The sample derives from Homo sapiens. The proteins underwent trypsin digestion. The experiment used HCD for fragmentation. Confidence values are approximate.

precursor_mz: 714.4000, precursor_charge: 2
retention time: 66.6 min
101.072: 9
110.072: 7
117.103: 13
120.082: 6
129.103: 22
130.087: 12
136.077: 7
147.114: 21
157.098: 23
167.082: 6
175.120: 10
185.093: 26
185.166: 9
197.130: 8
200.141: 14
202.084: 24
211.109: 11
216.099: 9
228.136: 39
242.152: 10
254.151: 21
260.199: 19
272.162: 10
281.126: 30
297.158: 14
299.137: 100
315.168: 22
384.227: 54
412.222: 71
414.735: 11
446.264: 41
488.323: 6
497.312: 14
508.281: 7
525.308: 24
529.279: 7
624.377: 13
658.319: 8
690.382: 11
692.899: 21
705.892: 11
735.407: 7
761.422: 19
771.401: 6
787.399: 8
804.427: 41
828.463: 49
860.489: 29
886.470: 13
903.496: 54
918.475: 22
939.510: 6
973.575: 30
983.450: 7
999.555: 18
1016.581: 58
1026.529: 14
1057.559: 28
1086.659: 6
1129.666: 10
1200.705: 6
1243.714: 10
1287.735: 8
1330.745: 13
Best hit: PSNILVNSR(+0.98)GEIK
Assignment confidence: 98%
Share of listed intensity explained: 67%
Measured neutral mass: 1426.785 Da
Residues the ladder does not order: S8-R9, G10-E11
Peak identities: y1-H2O 129.103 | y1-NH3 130.087 | y1 147.114 | a2 157.098 | b2-H2O 167.082 | b2 185.093 | int NI-CO 200.141 | int SN 202.084 | int NI 228.136 | y2 260.199 | b3-H2O 281.126 | int SNI-H2O 297.158 | b3 299.137 | int SNI 315.168 | a4 384.227 | b4 412.222 | y4 446.264 | a5 497.312 | b5-NH3 508.281 | b5 525.308 | b6 624.377 | y6 690.382 | p-NH3^2+ 705.892 | y7-NH3 787.399 | y7 804.427 | y8-NH3 886.470 | y8 903.496 | y9-NH3 999.555 | y9 1016.581 | y10 1129.666 | y11 1243.714 | y12 1330.745